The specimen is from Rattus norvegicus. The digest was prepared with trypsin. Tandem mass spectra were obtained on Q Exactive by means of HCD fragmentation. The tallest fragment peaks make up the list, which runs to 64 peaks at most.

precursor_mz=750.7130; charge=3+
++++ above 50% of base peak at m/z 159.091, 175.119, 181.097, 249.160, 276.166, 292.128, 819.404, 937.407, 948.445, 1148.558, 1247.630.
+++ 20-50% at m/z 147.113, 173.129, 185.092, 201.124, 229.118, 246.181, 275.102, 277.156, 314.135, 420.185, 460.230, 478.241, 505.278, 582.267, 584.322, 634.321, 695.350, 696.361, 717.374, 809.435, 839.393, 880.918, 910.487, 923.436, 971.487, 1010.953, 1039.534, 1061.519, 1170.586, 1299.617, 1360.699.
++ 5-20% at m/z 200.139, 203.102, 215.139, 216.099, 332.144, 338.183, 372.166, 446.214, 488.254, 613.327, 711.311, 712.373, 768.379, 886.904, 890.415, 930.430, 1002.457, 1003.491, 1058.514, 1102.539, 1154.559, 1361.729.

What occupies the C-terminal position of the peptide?
K, lysine.

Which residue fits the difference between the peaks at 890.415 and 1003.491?
The separation is 113.076, consistent with leucine or isoleucine (L/I) at residue mass 113.084.

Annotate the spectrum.
147.113: y1
246.181: y2
505.278: y4
634.321: y5
819.404: y7
948.445: y8
1061.519: y9
1148.558: y10
1247.630: y11
1360.699: y12
292.128: b2
420.185: b3
890.415: b7
1003.491: b8
488.254: y4-NH3
930.430: y8-H2O
971.487: y17-NH3++
275.102: b2-NH3
338.183: internal SHI
372.166: internal FSH

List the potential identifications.
YQQVFSHIVSLEGQEMQVK
Confidence: very high

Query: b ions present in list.
b2, b3, b7 and b8.